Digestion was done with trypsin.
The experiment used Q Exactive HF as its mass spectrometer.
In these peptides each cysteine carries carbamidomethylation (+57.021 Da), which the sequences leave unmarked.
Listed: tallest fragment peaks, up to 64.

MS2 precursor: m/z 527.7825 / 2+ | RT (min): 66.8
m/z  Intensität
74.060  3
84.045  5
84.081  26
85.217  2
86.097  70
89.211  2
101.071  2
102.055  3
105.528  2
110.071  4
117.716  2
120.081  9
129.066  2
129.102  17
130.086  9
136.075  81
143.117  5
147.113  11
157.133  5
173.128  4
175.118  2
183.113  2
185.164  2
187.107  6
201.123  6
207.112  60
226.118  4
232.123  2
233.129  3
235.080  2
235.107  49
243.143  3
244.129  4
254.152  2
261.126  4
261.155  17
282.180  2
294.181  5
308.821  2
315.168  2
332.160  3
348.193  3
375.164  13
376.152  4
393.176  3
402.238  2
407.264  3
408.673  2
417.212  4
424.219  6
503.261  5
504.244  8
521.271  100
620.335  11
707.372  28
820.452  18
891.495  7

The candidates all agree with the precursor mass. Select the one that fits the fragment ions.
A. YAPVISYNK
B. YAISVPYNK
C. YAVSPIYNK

YAISVPYNK, candidate B. Matched ions (b and y): 7 for A, 10 for B and 6 for C.

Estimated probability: 99%
Assigned peaks: 147.11: y1; 261.16: y2; 424.22: y3; 521.27: y4; 620.34: y5; 707.37: y6; 820.45: y7; 891.50: y8; 235.11: b2; 348.19: b3; 129.10: y1-H2O; 130.09: y1-NH3; 243.14: y2-H2O; 244.13: y2-NH3; 503.26: y4-H2O; 504.24: y4-NH3; 417.21: b4-H2O; 207.11: a2; 173.13: internal IS-CO; 183.11: internal IS-H2O; 187.11: internal SV; 201.12: internal IS; 375.16: internal PYN; 84.08: imm. K-NH3; 86.10: imm. L/I; 136.08: imm. Y